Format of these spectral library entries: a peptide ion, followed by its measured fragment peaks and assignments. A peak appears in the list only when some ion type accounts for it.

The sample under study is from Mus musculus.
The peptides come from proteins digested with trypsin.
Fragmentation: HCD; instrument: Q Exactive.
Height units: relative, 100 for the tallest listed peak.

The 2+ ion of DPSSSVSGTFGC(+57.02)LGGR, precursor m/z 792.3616
120.081 4 Imm-F
175.119 5 y1
185.093 7 a2
213.088 9 b2
282.109 8 b3-H2O
369.141 12 b4-H2O
456.171 9 b5-H2O
555.241 23 b6-H2O
619.299 8 y6
766.369 12 y7
924.439 43 y9
1011.465 100 y10
1110.541 23 y11
1197.563 37 y12
1284.610 10 y13
P(correct): 99%

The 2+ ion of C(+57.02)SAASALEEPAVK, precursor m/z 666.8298
129.102 16 y1-H2O
130.087 11 y1-NH3
133.042 29 a1
147.113 18 y1
169.097 12 int. PA
220.076 43 a2
230.058 10 b2-H2O
248.070 52 b2
301.097 87 b3-H2O
319.108 76 b3
414.271 100 y4
672.361 21 y6
785.438 16 y7
856.485 14 y8
943.502 60 y9
1014.529 43 y10
1085.573 13 y11
P(correct): 99%

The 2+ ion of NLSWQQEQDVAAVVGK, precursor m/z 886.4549
129.103 13 y1-H2O
159.092 32 Imm-W
200.139 81 a2
204.134 70 y2
228.135 67 b2
297.155 71 b3-H2O
303.202 100 y3
402.271 36 y4
473.311 26 y5
544.352 27 y6
758.439 19 y8
1015.557 56 y10
1143.596 38 y11
P(correct): 99%